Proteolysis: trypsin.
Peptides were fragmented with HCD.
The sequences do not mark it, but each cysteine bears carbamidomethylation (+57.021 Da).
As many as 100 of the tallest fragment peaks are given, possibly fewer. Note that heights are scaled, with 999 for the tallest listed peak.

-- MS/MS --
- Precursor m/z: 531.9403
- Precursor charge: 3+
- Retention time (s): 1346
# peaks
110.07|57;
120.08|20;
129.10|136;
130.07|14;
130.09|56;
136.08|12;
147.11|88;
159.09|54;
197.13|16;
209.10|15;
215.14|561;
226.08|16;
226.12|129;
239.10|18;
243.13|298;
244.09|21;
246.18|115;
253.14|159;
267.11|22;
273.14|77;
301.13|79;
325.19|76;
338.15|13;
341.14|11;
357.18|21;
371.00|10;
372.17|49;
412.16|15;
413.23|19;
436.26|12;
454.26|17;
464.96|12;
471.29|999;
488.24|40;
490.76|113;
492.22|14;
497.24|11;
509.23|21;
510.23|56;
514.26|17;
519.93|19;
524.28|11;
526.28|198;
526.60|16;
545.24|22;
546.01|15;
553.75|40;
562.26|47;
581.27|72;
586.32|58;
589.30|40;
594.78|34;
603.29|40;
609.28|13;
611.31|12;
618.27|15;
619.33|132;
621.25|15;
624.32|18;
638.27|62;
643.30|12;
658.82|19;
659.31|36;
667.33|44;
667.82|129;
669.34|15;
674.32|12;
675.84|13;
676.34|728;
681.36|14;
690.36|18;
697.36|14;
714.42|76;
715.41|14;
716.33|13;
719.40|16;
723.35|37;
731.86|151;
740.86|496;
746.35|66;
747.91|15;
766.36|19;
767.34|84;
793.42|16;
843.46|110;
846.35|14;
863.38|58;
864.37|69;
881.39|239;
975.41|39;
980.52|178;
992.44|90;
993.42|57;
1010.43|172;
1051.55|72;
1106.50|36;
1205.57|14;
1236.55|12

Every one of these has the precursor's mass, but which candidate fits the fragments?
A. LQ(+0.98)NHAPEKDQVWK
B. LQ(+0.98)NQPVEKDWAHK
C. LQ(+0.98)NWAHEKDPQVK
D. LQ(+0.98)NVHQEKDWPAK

C, peptide LQ(+0.98)NWAHEKDPQVK. Per candidate, the matched b and y ions number 6 for A, 7 for B, 16 for C and 6 for D.

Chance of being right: 0.99
Peaks accounted for: imm. H at 110.07 | y1-H2O at 129.10 | y1-NH3 at 130.09 | y1 at 147.11 | imm. W at 159.09 | int. AH at 209.10 | a2 at 215.14 | int. PQ at 226.12 | b2 at 243.13 | int. Q(+0.98)N at 244.09 | y2 at 246.18 | int. HE at 267.11 | int. PQV at 325.19 | int. AHE at 338.15 | int. DPQ at 341.14 | b3 at 357.18 | int. NWA at 372.17 | y7-H2O²⁺ at 413.23 | y4 at 471.29 | y8²⁺ at 490.76 | int. NWAH at 509.23 | int. HEKD at 510.23 | y9²⁺ at 526.28 | b9-NH3²⁺ at 553.75 | b9²⁺ at 562.26 | y5 at 586.32 | y10²⁺ at 619.33 | y11-H2O²⁺ at 667.33 | y11-NH3²⁺ at 667.82 | y11²⁺ at 676.34 | y6 at 714.42 | y12-H2O²⁺ at 731.86 | y12²⁺ at 740.86 | y7 at 843.46 | y8 at 980.52 | y9 at 1051.55 | b9-NH3 at 1106.50